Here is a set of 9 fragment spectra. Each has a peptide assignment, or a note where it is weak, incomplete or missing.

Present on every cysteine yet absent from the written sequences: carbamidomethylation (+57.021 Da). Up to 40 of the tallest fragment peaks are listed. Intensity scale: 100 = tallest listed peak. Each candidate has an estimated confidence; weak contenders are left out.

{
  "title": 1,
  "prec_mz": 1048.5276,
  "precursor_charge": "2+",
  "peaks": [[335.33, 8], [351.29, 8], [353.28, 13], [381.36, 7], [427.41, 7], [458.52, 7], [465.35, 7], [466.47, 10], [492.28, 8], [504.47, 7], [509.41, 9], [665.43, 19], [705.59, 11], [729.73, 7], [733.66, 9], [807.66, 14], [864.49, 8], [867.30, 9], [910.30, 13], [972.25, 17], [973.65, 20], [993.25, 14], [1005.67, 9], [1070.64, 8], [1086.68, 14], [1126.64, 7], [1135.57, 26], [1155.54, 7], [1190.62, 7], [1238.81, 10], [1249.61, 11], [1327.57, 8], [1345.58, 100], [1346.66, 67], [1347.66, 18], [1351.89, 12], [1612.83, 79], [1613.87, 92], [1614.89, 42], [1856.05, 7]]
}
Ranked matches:
1) LKIQPGLPIYECNSFCR via the M+1 peak 90%
Matched intensity: 66%
Observed mass: 2095.041 Da (M+1 peak)
Interpreted peaks:
y2 335.33
y7 972.25
y8 1135.57
y10 1345.58
y11^2 729.73
y13 1612.83
b14 1613.87
b14^2 807.66
y5-H2O 665.43
y10-H2O 1327.57
b4-NH3 466.47
b7-NH3 733.66
y10 13C 1346.66
b14 13C 1614.89

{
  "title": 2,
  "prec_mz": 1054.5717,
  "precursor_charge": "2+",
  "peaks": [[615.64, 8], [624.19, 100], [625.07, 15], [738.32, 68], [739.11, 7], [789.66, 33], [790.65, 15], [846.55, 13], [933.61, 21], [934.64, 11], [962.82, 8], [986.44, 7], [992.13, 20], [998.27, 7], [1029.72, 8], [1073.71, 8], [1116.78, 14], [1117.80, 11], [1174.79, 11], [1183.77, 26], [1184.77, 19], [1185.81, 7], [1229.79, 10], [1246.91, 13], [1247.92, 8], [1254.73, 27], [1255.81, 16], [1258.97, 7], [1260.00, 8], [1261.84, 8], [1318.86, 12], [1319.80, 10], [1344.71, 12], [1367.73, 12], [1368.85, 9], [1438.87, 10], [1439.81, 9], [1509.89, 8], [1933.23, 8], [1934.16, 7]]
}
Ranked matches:
1) GAVDALAAALAHISGASSIQQR via the M+1 peak 99%
Matched intensity: 46%
Observed mass: 2107.129 Da (M+1 peak)
Interpreted peaks:
y7 789.66
y8 846.55
y9 933.61
y11 1183.77
y12 1254.73
y13 1367.73
y14 1438.87
y15 1509.89
b13 1174.79
b14 1261.84
b15 1318.86
b21 1933.23
y10-NH3 1029.72
y7 13C 790.65
y9 13C 934.64
y11 13C 1184.77
y12 13C 1255.81
b15 13C 1319.80
y13 13C 1368.85
y14 13C 1439.81
b21 13C 1934.16

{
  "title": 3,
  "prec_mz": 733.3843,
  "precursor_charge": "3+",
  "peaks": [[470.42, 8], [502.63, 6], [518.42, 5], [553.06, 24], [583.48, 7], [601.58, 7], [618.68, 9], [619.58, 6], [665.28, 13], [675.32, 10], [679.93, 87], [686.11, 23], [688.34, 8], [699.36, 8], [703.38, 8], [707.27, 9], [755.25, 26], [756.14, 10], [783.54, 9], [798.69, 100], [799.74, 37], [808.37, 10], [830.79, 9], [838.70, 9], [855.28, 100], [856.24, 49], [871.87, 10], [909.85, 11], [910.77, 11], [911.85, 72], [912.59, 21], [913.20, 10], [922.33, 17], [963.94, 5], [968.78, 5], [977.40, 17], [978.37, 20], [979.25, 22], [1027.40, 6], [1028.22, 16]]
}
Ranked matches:
1) AATMLLSCLMTDRTIETLR via the M+2 peak 90%
Matched intensity: 47%
Observed mass: 2197.131 Da (M+2 peak)
Interpreted peaks:
y4 518.42
y9^2 553.06
y10^2 618.68
y11^2 675.32
y12^2 755.25
y13^2 798.69
y14^2 855.28
y15^2 911.85
y16^2 977.40
y17^2 1027.40
b6 601.58
b7 688.34
b14^2 783.54
b6-H2O 583.48

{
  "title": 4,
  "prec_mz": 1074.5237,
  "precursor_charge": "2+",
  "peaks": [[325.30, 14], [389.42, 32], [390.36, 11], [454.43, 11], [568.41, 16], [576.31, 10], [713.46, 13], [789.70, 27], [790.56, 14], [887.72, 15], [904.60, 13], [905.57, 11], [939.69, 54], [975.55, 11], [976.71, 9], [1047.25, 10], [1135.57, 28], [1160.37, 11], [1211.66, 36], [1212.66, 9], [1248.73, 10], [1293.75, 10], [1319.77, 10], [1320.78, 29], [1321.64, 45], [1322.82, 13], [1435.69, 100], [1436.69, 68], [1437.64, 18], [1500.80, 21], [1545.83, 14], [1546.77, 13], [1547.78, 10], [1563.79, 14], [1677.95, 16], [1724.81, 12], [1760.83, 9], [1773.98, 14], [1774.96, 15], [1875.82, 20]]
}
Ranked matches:
1) FINPIQNGQ[Deamidated]CADSTLVDVR 55%
2) FINPIQN[Deamidated]GQCADSTLVDVR 40%
Observed mass: 2147.033 Da
Interpreted peaks, assuming the first:
y3 389.42
y7 789.70
y8 904.60
y9 975.55
y10 1135.57
y12 1321.64
y13 1435.69
y14 1563.79
y16 1773.98
y16^2 887.72
b6 713.46
b14 1547.78
y14-H2O 1545.83
b4-H2O 454.43
b5-NH3 568.41
y3 13C 390.36
y7 13C 790.56
y12 13C 1322.82
y13 13C 1436.69
y16 13C 1774.96

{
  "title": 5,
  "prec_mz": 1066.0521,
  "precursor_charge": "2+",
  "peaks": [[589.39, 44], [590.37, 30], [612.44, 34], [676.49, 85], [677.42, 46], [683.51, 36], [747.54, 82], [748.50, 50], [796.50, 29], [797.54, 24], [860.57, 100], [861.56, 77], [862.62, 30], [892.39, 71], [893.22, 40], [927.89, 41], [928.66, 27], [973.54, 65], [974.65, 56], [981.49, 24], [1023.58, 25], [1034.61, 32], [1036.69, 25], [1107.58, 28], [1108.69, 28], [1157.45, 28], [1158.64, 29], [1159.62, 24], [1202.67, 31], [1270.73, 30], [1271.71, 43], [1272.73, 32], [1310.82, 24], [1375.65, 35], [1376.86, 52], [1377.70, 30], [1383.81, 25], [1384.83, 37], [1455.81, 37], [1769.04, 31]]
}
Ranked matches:
1) LYAPFYSSDIIIASPLGM[Oxidation]R via the M+1 peak 85%
2) something else 15%
Matched intensity: 43%
Observed mass: 2130.090 Da (M+1 peak)
Interpreted peaks:
y5 589.39
y6 676.49
y7 747.54
y8 860.57
y9 973.54
y13 1375.65
y16^2 892.39
y17^2 927.89
b10 1157.45
b11 1270.73
b12 1383.81
y6 13C 677.42
y7 13C 748.50

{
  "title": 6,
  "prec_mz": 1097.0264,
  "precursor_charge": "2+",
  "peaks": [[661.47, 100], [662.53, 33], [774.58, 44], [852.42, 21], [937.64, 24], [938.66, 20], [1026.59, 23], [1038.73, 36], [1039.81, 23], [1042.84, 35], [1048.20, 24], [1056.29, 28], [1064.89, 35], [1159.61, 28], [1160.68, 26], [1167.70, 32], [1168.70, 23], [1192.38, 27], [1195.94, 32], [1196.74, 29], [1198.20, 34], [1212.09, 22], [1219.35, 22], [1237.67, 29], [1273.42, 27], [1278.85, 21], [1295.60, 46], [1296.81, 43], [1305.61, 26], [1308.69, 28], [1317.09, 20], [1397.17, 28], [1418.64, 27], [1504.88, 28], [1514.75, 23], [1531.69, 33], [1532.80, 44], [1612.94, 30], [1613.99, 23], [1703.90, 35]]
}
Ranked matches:
1) TWSDPFYQ[Deamidated]ETYLPYIIR 85%
2) something else 15%
Precursor error: -3.8 ppm
Matched intensity: 43%
Observed mass: 2192.038 Da
Interpreted peaks:
y5 661.47
y6 774.58
y7 937.64
y8 1038.73
y9 1167.70
y10 1296.81
y13 1703.90
y13^2 852.42
b8 1026.59
b12 1532.80
y10-H2O 1278.85
b12-H2O 1514.75
y5 13C 662.53
y8 13C 1039.81
y9 13C 1168.70

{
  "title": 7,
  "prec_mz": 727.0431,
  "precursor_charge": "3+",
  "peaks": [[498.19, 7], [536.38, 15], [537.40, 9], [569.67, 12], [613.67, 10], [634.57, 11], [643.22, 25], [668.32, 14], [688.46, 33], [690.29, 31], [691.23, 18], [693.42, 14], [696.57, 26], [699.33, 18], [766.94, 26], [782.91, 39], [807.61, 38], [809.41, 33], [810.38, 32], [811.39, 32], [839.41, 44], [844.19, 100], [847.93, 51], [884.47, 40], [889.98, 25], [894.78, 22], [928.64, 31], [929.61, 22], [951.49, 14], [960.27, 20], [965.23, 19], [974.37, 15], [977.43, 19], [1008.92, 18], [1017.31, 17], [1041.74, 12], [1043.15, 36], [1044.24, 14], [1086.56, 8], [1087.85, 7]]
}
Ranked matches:
1) HTDSSVALYYFSASLYLLK via the M+1 peak 70%
2) something else 30%
Observed mass: 2178.107 Da (M+1 peak)
Interpreted peaks:
y4 536.38
y7 807.61
y9 1041.74
b8 811.39
b9 974.37
b10^2 569.67
b11^2 643.22
b17^2 960.27
y8 or b16-H2O^2 894.78

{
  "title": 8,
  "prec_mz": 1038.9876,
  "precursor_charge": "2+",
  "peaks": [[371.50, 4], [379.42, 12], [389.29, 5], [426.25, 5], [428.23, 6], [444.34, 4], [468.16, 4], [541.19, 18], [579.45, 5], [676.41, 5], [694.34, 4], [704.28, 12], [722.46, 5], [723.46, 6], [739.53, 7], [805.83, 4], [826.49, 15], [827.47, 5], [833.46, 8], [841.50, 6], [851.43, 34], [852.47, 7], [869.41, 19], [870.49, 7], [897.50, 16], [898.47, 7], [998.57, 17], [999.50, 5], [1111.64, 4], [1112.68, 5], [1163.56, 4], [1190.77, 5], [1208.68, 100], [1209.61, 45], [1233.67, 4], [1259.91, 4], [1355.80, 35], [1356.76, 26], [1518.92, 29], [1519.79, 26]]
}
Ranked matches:
1) N[Deamidated]GTDGIYFPLTASSCLFGR 90%
Precursor error: -0.8 ppm
Matched intensity: 88%
Observed mass: 2075.961 Da
Interpreted peaks:
y3 379.42
y6 739.53
y7 826.49
y8 897.50
y9 998.57
y10 1111.64
y11 1208.68
y12 1355.80
y13 1518.92
b4 389.29
b8 869.41
y11-H2O 1190.77
b5-H2O 428.23
b6-H2O 541.19
b7-H2O 704.28
b8-H2O 851.43
b11-NH3 1163.56
b12-H2O 1233.67
a7 694.34
a8 841.50
y7 13C 827.47
b8 13C 870.49
y8 13C 898.47
y9 13C 999.50
y11 13C 1209.61
y12 13C 1356.76
y13 13C 1519.79

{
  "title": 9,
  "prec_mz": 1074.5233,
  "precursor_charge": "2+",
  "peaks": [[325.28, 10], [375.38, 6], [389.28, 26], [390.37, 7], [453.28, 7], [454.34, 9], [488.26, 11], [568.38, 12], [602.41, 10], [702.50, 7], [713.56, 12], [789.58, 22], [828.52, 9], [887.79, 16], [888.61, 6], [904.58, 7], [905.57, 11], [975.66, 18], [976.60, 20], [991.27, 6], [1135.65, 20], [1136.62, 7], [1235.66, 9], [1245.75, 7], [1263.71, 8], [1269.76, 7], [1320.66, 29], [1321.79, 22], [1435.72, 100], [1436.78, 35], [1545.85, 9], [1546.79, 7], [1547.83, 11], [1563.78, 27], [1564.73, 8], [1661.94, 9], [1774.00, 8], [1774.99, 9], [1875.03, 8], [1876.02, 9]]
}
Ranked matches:
1) FINPIQN[Deamidated]GQCADSTLVDVR 98%
Precursor error: +0.2 ppm
Matched intensity: 82%
Observed mass: 2147.032 Da
Interpreted peaks:
y3 389.28
y6 702.50
y7 789.58
y8 904.58
y9 975.66
y10 1135.65
y11 1263.71
y12 1320.66
y13 1435.72
y14 1563.78
y16 1774.00
y16^2 887.79
b3 375.38
b6 713.56
b7 828.52
b14 1547.83
b17 1875.03
y11-H2O 1245.75
y14-H2O 1545.85
b4-H2O 454.34
b5-NH3 568.38
y4 or y9^2 488.26
y3 13C 390.37
y10 13C 1136.62
y12 13C 1321.79
y13 13C 1436.78
y14 13C 1564.73
y16 13C 1774.99
b17 13C 1876.02

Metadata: Species of origin: Gallus gallus. The study uses SILAC-based quantitative proteomics to characterise the protein composition of the mitotic chromosome scaffold in chicken cells. Heavy-labelled (Arg10/Lys8) and light samples are mixed and measured together, so each run holds several conditions. SILAC labelling (Arg10, Lys8), chromosome scaffold isolation; LC-MS/MS on LTQ Orbitrap Velos with CID and ion trap MS2. The enzyme used for digestion was trypsin. Measurements were performed with LTQ Orbitrap Velos as the instrument. Low-resolution MS/MS; allow 0.5 m/z on fragment masses.